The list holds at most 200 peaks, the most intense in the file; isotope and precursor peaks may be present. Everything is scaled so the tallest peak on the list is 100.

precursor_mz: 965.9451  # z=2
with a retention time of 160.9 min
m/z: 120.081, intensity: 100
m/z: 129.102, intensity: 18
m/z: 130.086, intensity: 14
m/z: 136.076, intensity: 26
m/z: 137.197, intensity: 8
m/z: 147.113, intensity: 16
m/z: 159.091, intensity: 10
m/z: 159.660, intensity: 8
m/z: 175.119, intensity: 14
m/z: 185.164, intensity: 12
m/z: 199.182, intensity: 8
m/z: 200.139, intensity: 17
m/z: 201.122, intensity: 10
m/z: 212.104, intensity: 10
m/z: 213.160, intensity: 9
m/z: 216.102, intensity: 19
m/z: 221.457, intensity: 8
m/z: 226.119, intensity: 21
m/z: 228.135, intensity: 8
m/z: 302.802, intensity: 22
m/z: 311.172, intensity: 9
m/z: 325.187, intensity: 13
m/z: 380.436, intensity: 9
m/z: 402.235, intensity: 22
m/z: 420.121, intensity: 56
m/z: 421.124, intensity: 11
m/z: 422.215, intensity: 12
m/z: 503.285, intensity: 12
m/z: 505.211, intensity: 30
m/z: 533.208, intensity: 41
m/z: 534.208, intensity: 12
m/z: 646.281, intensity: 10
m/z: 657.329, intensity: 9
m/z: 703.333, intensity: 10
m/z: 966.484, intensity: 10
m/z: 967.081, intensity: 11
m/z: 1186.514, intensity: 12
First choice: C(+39.99)EFILVWDNHMTPSAK
Certainty: tentative, 40%
Measured neutral mass: 1929.876 Da
Ions assigned:
immonium F: 120.081
b3+: 420.121
b4+: 533.208
a4+: 505.211
y4+: 402.235
y1-H2O+: 129.102
y2-H2O+: 200.139
y1+: 147.113
y1-NH3+: 130.086
LV-CO internal: 185.164
y10+: 1186.514
b4+ M+1: 534.208
y5+: 503.285
b3+ M+1: 421.124
y2-NH3+: 201.122
b5+: 646.281
immonium W: 159.091
LV internal: 213.160

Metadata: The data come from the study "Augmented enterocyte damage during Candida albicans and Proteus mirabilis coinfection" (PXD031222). Species in the dataset: Candida albicans and Proteus mirabilis HI4320. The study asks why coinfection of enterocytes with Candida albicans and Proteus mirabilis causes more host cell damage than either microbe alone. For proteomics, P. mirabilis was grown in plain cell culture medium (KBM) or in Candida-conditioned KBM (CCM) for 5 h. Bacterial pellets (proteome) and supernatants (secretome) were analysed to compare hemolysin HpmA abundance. The peptides come from proteins digested with trypsin. MS instrument: Q Exactive HF.